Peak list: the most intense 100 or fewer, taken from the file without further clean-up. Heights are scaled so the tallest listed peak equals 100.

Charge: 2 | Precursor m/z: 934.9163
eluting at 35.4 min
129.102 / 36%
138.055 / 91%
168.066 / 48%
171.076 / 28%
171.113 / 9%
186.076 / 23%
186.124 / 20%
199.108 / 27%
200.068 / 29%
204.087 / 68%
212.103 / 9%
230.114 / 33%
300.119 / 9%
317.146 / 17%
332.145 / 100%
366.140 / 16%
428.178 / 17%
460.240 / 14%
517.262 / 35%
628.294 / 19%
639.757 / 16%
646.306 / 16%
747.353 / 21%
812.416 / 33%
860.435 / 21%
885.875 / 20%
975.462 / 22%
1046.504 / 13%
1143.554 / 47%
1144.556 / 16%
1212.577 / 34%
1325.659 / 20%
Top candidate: ESTQLS(ph)PADLTEGKPTD (prob. 0.99)
Modified residues: phosphorylation on S6
Chemical formula: C74H122N19O35P
Mass error: +4.9 ppm
Share of listed intensity explained: 56%
Taxon: Homo sapiens
Specificity: one end was not made by the enzyme
Explained peaks: 332.145 [y3], 460.240 [y4], 517.262 [y5], 646.306 [y6], 747.353 [y7], 860.435 [y8], 975.462 [y9], 1046.504 [y10], 1143.554 [y11], 1212.577 [y12-H3PO4], 1325.659 [y13-H3PO4], 300.119 [b3-H2O], 428.178 [b4-H2O], 628.294 [b6-H3PO4], 171.113 [internal PT-CO], 186.124 [internal GK], 199.108 [internal PT], 212.103 [internal TQ-H2O], 230.114 [internal TQ], 317.146 [internal STQ], 1144.556 [y11 iso1]

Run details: The sample was sourced from Homo sapiens. Sample conditions: strain: U2OS; material: cells; genotype: stable HA-RelA expression; treatment: etoposide; dose: 50 µM; time: 120 min; medium: DMEM with 10% FBS; extract: anti-HA RelA immunoprecipitation, TiO2 phosphopeptide enrichment. Cleaved with trypsin. Fragmentation was carried out by HCD, with Q Exactive HF as the instrument.